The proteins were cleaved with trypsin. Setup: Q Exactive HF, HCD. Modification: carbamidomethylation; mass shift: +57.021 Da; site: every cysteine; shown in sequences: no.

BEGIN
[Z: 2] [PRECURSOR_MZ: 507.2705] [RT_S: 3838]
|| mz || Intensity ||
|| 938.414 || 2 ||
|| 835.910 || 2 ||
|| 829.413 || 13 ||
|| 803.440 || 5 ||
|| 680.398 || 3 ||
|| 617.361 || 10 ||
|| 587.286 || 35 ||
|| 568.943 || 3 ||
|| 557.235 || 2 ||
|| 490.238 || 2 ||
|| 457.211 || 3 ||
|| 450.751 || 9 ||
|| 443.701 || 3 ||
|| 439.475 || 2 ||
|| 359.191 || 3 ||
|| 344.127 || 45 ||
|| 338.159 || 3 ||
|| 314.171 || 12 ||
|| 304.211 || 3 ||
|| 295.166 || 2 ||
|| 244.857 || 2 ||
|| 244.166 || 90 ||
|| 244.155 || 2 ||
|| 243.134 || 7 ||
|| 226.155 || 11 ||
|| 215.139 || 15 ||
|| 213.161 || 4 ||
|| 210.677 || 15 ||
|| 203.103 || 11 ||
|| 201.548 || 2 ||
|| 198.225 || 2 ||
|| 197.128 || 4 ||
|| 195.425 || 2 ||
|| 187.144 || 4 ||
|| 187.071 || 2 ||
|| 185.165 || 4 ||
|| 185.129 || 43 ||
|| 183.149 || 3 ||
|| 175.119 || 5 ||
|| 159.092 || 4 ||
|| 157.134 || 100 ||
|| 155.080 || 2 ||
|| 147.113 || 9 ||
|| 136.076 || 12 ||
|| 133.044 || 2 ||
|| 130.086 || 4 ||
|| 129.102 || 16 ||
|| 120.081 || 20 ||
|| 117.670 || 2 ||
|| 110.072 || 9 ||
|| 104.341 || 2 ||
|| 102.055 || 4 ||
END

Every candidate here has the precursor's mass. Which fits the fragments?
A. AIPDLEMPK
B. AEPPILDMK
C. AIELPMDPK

Answer: C
Matches among the b and y ions: 4 for A, 1 for B and 8 for C.

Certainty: 99%
Marked peaks: 147.113 y1, 244.166 y2, 359.191 y3, 490.238 y4, 587.286 y5, 829.413 y7, 185.129 b2, 314.171 b3, 129.102 y1-H2O, 130.086 y1-NH3, 226.155 y2-H2O, 157.134 a2, 215.139 IE-CO internal, 243.134 IE internal, 344.127 PMD internal, 457.211 LPMD internal, 102.055 immonium E